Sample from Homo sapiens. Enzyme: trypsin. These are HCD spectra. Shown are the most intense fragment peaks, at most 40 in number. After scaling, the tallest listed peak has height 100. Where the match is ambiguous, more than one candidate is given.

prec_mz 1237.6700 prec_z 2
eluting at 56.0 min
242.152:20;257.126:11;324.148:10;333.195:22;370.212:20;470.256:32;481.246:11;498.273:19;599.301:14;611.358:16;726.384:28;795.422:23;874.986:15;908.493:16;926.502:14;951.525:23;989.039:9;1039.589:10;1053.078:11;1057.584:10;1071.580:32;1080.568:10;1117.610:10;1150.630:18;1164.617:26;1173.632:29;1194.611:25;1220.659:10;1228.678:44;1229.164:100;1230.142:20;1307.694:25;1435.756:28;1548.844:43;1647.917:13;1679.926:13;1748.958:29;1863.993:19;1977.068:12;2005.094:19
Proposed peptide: AGLQQLDTVLQLNERPVEHWK (very high)
Modified residues: none; Chemical formula: C110H176N32O33; Precursor error: +7.1 ppm; Intensity explained: 89%; Protein's organism: Homo sapiens; Residues whose order the peaks leave open: A1-G2, P16-V17
Interpreted peaks:
  242.152 b_3
  257.126 internal QQ
  324.148 internal HW
  333.195 y_2
  370.212 b_4
  470.256 y_3
  481.246 b_5-NH3
  498.273 b_5
  599.301 y_4
  611.358 b_6
  726.384 b_7
  795.422 y_6
  874.986 y_14(2+)
  908.493 b_9-H2O
  926.502 b_9
  951.525 y_7
  989.039 y_16(2+)
  1039.589 b_10
  1053.078 y_17(2+)
  1071.580 b_19(2+)
  1080.568 y_8
  1150.630 b_11-NH3
  1164.617 b_20(2+)
  1173.632 y_19(2+)
  1194.611 y_9
  1229.164 parent-NH3(2+)
  1307.694 y_10
  1435.756 y_11
  1548.844 y_12
  1647.917 y_13
  1679.926 b_15
  1748.958 y_14
  1863.993 y_15
  1977.068 y_16
  2005.094 b_18